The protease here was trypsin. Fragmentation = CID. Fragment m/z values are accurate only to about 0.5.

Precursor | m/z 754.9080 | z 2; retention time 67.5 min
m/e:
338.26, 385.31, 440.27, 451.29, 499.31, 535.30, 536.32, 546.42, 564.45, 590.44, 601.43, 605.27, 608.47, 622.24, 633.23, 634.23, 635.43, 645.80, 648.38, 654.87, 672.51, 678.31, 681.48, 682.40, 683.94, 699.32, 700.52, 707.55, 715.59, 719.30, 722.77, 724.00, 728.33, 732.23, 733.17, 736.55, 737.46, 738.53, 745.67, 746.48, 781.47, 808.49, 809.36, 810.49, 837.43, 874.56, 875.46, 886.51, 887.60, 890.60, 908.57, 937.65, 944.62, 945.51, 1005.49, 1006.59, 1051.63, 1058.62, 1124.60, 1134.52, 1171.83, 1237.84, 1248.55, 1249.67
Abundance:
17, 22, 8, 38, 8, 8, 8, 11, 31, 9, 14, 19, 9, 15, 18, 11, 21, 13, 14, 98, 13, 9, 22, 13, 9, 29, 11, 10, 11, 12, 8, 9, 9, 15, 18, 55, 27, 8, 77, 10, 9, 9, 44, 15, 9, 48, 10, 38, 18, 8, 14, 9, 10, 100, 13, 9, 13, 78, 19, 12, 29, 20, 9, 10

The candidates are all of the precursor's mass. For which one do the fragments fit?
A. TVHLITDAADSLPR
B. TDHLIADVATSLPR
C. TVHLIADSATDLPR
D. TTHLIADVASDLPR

Answer: C
Matched b and y fragment ions: 10 for A, 3 for B, 16 for C and 3 for D.

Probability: 0.99
Fragment assignments: 338.26 -> b(3); 385.31 -> y(3); 451.29 -> b(4); 536.32 -> a(5); 546.42 -> b(5)-H2O; 564.45 -> b(5); 601.43 -> y(5); 635.43 -> b(6); 654.87 -> y(12)^2+; 672.51 -> y(6); 745.67 -> precursor-H2O^2+; 837.43 -> b(8); 874.56 -> y(8); 875.46 -> y(8) iso1; 890.60 -> b(9)-H2O; 908.57 -> b(9); 945.51 -> y(9); 1058.62 -> y(10); 1124.60 -> b(11); 1171.83 -> y(11); 1237.84 -> b(12)